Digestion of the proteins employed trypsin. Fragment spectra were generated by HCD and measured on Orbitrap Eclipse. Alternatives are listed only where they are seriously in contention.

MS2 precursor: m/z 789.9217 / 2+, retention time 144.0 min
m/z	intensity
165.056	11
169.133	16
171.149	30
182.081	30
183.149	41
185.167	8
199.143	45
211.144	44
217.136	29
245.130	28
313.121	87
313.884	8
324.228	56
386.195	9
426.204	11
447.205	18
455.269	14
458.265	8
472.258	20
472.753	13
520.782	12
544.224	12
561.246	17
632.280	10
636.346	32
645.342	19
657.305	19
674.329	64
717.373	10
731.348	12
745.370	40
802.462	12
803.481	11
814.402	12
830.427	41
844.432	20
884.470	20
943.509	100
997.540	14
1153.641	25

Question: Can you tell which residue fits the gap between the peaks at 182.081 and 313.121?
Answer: The residue mass of methionine (M) is 131.040, which matches the gap of 131.040.

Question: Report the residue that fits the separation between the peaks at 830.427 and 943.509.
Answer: The peaks are 113.082 apart, matching leucine or isoleucine (L/I) with residue mass 113.084.

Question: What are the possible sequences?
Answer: VVAPFMANIPLLMY
Chance of being right: 99%
Lower-ranked matches: nothing close

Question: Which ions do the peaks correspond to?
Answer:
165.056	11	unassigned
169.133	16	unassigned
171.149	30	a2
182.081	30	y1
183.149	41	int. IP-CO
185.167	8	unassigned
199.143	45	b2
211.144	44	int. IP
217.136	29	unassigned
245.130	28	int. PF
313.121	87	y2
313.884	8	unassigned
324.228	56	int. IPL
386.195	9	unassigned
426.204	11	y3
447.205	18	int. APFM
455.269	14	int. PLLM
458.265	8	unassigned
472.258	20	unassigned
472.753	13	unassigned
520.782	12	unassigned
544.224	12	unassigned
561.246	17	int. PFMAN
632.280	10	unassigned
636.346	32	y5
645.342	19	b6
657.305	19	unassigned
674.329	64	int. PFMANI
717.373	10	unassigned
731.348	12	unassigned
745.370	40	unassigned
802.462	12	unassigned
803.481	11	unassigned
814.402	12	unassigned
830.427	41	b8
844.432	20	unassigned
884.470	20	unassigned
943.509	100	b9
997.540	14	unassigned
1153.641	25	b11

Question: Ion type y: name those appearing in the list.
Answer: y1, y2, y3 and y5.

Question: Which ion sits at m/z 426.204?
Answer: At m/z 426.204: y3, corresponding to the last 3 residues (LMY), charge 1+.

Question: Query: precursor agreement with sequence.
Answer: Theoretical m/z = 789.9248, thus error = -3.9 ppm.

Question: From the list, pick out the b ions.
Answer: b2, b6, b8, b9 and b11.